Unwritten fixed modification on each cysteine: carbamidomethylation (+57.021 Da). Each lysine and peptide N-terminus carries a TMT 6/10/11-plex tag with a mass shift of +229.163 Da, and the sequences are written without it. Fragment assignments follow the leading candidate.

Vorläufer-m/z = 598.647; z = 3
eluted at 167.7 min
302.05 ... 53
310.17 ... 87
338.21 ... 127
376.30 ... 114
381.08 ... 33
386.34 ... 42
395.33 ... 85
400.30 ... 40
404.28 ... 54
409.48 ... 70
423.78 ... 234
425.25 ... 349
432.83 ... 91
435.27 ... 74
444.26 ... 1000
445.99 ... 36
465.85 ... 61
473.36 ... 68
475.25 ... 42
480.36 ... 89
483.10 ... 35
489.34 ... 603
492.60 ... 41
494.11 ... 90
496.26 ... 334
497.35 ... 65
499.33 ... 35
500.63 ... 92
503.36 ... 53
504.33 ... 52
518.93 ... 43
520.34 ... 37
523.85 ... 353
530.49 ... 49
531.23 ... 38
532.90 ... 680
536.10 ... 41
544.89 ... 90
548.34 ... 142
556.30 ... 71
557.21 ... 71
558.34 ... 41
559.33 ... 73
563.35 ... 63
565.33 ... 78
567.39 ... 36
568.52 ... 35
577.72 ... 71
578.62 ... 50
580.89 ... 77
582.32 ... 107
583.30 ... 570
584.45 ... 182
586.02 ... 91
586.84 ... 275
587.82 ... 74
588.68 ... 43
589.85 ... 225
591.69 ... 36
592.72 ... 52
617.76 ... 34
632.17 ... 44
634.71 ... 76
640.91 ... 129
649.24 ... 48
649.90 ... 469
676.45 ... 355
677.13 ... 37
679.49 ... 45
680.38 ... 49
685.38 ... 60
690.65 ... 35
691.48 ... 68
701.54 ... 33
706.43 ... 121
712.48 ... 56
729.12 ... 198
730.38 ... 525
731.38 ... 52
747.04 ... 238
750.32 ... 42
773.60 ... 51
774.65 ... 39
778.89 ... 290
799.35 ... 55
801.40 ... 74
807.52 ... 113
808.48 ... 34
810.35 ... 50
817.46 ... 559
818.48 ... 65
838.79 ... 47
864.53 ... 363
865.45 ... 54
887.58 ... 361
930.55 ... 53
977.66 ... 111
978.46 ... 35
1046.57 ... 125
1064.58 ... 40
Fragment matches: 338.21 (y2); 425.25 (y3); 496.26 (y4); 583.30 (y5); 730.38 (y6); 817.46 (y7); 930.55 (y8); 494.11 (y9++); 544.89 (y10++); 559.33 (b3); 706.43 (b4); 807.52 (b5); 864.53 (b6); 432.83 (b6++); 977.66 (b7); 489.34 (b7++); 1064.58 (b8); 532.90 (b8++); 649.90 (b10++); 729.12 (b12++); 565.33 (y5-H2O); 480.36 (b7-H2O++); 1046.57 (b8-H2O); 523.85 (b8-H2O++); 640.91 (b10-H2O++); 676.45 (b11-H2O++); 497.35 (y4 iso1); 584.45 (y5 iso1); 731.38 (y6 iso1); 808.48 (b5 iso1); 818.48 (y7 iso1); 865.45 (b6 iso1); 978.46 (b7 iso1)
Candidate: SELFTGISFSASYR
Certainty: 0.99
PTMs: only the fixed ones
Cleavages seen: 10 of 13
Species: Homo sapiens

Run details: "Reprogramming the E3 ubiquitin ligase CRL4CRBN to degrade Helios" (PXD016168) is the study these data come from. The sample derives from Homo sapiens. Conditions of this sample: run type: fraction series; strain: Jurkat; material: cells; health: T-cell acute lymphoblastic leukemia cell line; time: 4 hours; tmt channels: vehicle (DMSO) x3, ALV1 1 µM, ALV2 1 µM; fraction: 24. The proteins had been digested by trypsin. How were the spectra acquired? On Orbitrap Fusion Lumos, using CID. Fragment tolerance: 0.5 m/z.